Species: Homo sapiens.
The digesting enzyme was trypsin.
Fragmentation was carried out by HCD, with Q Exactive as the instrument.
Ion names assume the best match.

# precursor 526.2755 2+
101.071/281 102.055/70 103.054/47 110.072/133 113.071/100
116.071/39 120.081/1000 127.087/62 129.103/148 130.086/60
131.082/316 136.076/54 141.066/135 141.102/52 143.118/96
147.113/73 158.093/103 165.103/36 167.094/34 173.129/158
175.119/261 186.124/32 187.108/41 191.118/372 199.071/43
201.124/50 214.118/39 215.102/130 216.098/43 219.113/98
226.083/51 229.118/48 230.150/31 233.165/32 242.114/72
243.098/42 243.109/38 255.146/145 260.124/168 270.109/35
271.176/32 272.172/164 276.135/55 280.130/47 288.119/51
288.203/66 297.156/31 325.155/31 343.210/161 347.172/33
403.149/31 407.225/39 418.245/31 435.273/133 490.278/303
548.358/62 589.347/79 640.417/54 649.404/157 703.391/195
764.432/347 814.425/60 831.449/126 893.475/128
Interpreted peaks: y1 = 175.119, y2 = 288.203, y3 = 435.273, y4 = 548.358, y5 = 649.404, y6 = 764.432, y7 = 893.475, b2 = 288.119, b3 = 403.149, y1-NH3 = 158.093, y2-NH3 = 271.176, y3-NH3 = 418.245, b2-H2O = 270.109, a1 = 131.082, a2 = 260.124, immonium E = 102.055, immonium F = 120.081
First choice: (cam)-TEDTIFLR, 0.90
Modified residues: carbamidomethylation on the N-terminus | Chemical formula: C46H74N12O16 | Calculated mass: 1050.5346 Da | Precursor error: +1.8 ppm | Share of listed intensity explained: 42% | Bond coverage: 7 of 7 | Precursor neutral mass: 1050.536 Da | Order taken from the database: none